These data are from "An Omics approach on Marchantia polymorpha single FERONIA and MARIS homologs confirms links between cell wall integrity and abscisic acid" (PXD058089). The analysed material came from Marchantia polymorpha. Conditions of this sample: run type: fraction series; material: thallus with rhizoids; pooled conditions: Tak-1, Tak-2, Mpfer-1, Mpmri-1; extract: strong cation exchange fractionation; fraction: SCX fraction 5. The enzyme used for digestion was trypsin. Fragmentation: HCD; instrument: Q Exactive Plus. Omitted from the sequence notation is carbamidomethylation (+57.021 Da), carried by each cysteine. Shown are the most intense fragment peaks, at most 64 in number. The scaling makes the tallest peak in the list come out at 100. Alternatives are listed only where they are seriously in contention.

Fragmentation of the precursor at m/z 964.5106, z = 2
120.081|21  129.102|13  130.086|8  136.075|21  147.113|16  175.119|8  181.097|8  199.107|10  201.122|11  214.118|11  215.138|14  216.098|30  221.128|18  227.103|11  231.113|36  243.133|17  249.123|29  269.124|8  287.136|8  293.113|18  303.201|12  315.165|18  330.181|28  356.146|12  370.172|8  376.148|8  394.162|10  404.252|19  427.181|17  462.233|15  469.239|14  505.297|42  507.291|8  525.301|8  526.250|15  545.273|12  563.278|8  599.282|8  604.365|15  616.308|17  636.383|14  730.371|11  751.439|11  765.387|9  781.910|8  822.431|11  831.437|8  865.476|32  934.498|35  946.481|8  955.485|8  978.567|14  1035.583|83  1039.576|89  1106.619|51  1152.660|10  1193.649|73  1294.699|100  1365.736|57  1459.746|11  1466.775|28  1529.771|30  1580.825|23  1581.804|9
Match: FTVNTATSAGLNFVTTGVK
Probability correct: 99%
PTMs: none; Molecular formula: C86H138N22O28; Monoisotopic mass: 1927.0051 Da; Mass error: +0.8 ppm; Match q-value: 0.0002; Protein's organism: Marchantia polymorpha; Stretches of unproven order: F1-T2, G17-V18
Annotated peaks: y13 at 1294.699; y10 at 1035.583; y12 at 1193.649; y14 at 1365.736; y11 at 1106.619; y5 at 505.297; b2-H2O at 231.113; y8 at 865.476; internal NT at 216.098; b2 at 249.123; y15 at 1466.775; b3-H2O at 330.181; y16 at 1580.825; immonium F at 120.081; y4 at 404.252; a2 at 221.128; internal TVN at 315.165; b6-H2O at 616.308; y1 at 147.113; b4 at 462.233; y6 at 604.365; y9 at 978.567; y1-H2O at 129.102; y3 at 303.201; b5-H2O at 545.273; y7 at 751.439; internal TV at 201.122; internal VN at 214.118; b5 at 563.278; y16-H2O^2 at 781.910; internal NTA at 287.136; y1-NH3 at 130.086; internal NTA-H2O at 269.124